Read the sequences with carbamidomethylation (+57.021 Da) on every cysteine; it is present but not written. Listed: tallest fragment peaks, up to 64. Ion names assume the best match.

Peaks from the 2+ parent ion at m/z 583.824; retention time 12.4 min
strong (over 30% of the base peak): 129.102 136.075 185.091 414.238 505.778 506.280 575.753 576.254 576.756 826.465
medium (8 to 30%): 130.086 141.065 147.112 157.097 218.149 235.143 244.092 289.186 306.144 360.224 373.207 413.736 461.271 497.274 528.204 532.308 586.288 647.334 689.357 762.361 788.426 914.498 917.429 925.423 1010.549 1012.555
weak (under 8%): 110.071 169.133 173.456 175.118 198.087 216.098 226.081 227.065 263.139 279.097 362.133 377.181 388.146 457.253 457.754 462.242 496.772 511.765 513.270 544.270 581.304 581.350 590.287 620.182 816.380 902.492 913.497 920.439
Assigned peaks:
y9++ M+1	506.280
y9++	505.778
a2	129.102
y7	826.465
b2	157.097
y1	147.112
y7++	413.736
y9	1010.549
y3	373.207
y1-NH3	130.086
y8 M+1	914.498
y8	913.497
y8++ M+1	457.754
y9-H2O++	496.772
y8++	457.253
Best hit: GVPSPVKEPEK
Probability: 0.99
Competing matches: nothing close
Modifications: none
Share of listed intensity explained: 38%
Cleavages seen: 5 of 10
Measured neutral mass: 1165.633 Da

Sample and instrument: The protease here was trypsin. For these measurements the instrument was Orbitrap Fusion and fragmentation was done by HCD.